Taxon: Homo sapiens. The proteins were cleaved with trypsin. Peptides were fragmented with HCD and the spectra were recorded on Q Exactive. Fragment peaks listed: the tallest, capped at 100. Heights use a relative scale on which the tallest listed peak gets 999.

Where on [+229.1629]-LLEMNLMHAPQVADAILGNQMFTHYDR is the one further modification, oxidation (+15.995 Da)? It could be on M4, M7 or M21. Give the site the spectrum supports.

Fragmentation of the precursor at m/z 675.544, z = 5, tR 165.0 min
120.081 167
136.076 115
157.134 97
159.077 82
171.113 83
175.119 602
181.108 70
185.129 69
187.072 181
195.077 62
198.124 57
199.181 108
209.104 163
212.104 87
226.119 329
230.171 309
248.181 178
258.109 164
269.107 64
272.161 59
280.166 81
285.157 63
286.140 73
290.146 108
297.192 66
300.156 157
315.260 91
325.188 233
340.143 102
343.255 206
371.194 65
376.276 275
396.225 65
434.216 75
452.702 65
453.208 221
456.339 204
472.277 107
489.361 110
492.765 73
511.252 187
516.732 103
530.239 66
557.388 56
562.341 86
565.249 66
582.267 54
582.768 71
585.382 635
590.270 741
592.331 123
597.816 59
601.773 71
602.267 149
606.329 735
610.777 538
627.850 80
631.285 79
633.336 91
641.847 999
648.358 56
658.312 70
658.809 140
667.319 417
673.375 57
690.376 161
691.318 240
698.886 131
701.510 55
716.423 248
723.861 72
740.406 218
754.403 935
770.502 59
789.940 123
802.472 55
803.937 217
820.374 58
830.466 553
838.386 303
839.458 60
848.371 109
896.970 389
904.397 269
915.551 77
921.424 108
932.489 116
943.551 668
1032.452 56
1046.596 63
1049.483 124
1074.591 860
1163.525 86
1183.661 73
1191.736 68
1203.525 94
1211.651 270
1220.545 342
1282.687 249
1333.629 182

So it is M21: [+229.1629]-LLEMNLMHAPQVADAILGNQM[+15.9949]FTHYDR. Take b9²⁺ at 641.847, b11²⁺ at 754.403 and b7 at 1074.591: this evidence fits M21 and not M7. ion(s): b9²⁺ at 641.847, b11²⁺ at 754.403 and b7 at 1074.591 | fits: M21 | does not fit: M4.

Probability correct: 90%
Ion assignments: 120.081 is F immonium, 136.076 is Y immonium, 157.134 is internal AI-CO, 159.077 is internal AD-CO, 171.113 is internal VA, 175.119 is y1, 181.108 is internal HA-CO, 185.129 is internal AI, 187.072 is internal AD, 198.124 is internal PQ-CO, 209.104 is internal HA, 226.119 is internal PQ, 230.171 is intact tag, 258.109 is internal ADA, 269.107 is internal MH, 285.157 is internal LGN, 286.140 is internal VAD, 290.146 is y2, 300.156 is internal DAI, 315.260 is a1, 325.188 is internal PQV, 340.143 is internal MHA, 343.255 is b1, 371.194 is internal ADAI, 396.225 is internal APQV, 434.216 is internal HAPQ, 453.208 is y3, 456.339 is b2, 511.252 is internal PQVAD, 557.388 is a3, 585.382 is b3, 590.270 is y4, 597.816 is b8-NH3²⁺, 606.329 is b8²⁺, 633.336 is b9-NH3²⁺, 641.847 is b9²⁺, 690.376 is b10²⁺, 691.318 is y5, 716.423 is b4, 754.403 is b11²⁺, 802.472 is a5, 803.937 is b12²⁺, 820.374 is y6-H2O, 830.466 is b5, 838.386 is y6, 839.458 is b13²⁺, 896.970 is b14²⁺, 915.551 is a6, 921.424 is y7-CH4SO, 932.489 is b15²⁺, 943.551 is b6, 1046.596 is a7, 1049.483 is y8-CH4SO, 1074.591 is b7, 1163.525 is y9-CH4SO, 1183.661 is a8, 1211.651 is b8, 1220.545 is y10-CH4SO, 1282.687 is b9, 1333.629 is y11-CH4SO